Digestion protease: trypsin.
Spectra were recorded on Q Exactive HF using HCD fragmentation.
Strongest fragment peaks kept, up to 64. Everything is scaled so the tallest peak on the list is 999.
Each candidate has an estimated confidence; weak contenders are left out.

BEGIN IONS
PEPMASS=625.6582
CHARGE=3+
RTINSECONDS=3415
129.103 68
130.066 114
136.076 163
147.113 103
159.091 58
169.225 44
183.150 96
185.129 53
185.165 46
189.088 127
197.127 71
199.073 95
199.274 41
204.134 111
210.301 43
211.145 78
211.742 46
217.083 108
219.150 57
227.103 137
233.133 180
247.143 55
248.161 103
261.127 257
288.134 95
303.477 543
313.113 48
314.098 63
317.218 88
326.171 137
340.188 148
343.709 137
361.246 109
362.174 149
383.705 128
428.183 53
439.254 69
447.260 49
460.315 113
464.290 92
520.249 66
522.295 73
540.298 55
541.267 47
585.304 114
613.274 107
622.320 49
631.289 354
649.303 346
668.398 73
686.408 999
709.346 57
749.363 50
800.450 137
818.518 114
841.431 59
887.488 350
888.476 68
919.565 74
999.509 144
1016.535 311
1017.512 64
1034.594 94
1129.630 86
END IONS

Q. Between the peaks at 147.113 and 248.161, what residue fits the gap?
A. The gap comes to 101.048. The residue that fits is threonine (T), residue mass 101.048.

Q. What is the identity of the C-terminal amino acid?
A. K = lysine.

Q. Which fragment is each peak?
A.
y1	147.113
y2	248.161
y3	361.246
y4	460.315
y6	686.408
y6²⁺	343.709
y7	800.450
y8	887.488
y9	1016.535
b2	261.127
b3	362.174
b5	649.303
y1-H2O	129.103
y6-H2O	668.398
y9-NH3	999.509
b2-CH4SO	197.127
b5-CH4SO	585.304
b5-H2O	631.289
b7-H2O	841.431
a2	233.133
int PL-CO	183.150
int ES-CO	189.088
int ES-H2O	199.073
int PL	211.145
int ES	217.083
int PE	227.103
int TW	288.134
int PEV	326.171
int PLE	340.188
int PEVL	439.254
int PLESN	541.267
imm. W	159.091

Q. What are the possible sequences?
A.
1. M(ox)LTWTPLESNPEVLTK (prob. 99%)